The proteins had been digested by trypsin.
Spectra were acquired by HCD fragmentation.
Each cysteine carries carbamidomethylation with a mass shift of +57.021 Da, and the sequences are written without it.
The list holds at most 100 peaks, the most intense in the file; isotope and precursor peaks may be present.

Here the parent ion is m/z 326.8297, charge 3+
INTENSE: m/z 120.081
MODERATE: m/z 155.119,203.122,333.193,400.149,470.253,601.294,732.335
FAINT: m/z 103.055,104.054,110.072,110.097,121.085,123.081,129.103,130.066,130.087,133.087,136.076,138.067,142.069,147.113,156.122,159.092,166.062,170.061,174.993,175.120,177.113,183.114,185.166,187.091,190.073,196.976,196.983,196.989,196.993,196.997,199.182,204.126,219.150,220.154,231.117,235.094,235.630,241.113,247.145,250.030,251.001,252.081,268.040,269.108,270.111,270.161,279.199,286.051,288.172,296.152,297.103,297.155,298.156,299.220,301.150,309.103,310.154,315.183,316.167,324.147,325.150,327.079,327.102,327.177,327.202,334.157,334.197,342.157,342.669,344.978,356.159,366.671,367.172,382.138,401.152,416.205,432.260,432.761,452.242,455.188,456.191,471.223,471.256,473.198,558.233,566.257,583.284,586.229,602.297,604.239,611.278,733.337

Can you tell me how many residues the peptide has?
The peptide has 7 residues.

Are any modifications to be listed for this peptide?
Negative.

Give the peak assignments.
120.081 [F immonium] | 333.193 [y2] | 601.294 [y4] | 732.335 [y5] | 400.149 [internal-MMH] | 470.253 [y3] | 203.122 [internal-VM-CO] | 219.150 [a2] | 269.108 [internal-MH] | 110.072 [H immonium] | 104.054 [M immonium] | 324.147 [internal-HW] | 455.188 [internal-MHW] | 121.085 [F immonium isotope] | 296.152 [internal-HW-CO] | 366.671 [y5^2+] | 159.092 [W immonium] | 733.337 [y5 isotope] | 602.297 [y4 isotope] | 129.103 [y1-H2O] | 316.167 [y2-NH3] | 147.113 [y1] | 247.145 [b2] | 130.087 [y1-NH3] | 471.256 [y3 isotope] | 586.229 [internal-MMHW] | 231.117 [internal-VM] | 301.150 [y4^2+] | 315.183 [y2-H2O] | 334.197 [y2 isotope] | 456.191 [internal-MHW isotope] | 401.152 [internal-MMH isotope] | 367.172 [y5^2+ isotope] | 241.113 [internal-MH-CO] | 452.242 [y3-H2O] | 416.205 [y6^2+] | 325.150 [internal-HW isotope] | 270.111 [internal-MH isotope] | 235.630 [y3^2+] | 583.284 [y4-H2O] | 204.126 [internal-VM-CO isotope] | 220.154 [a2 isotope] | 297.155 [internal-HW-CO isotope]

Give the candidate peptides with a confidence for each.
1) FVMMHWK (prob. 0.99)

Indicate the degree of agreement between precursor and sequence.
Theoretical m/z 326.8278; mass error +5.8 ppm.

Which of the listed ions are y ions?
y1, y2, y3, y4, y5 and y6.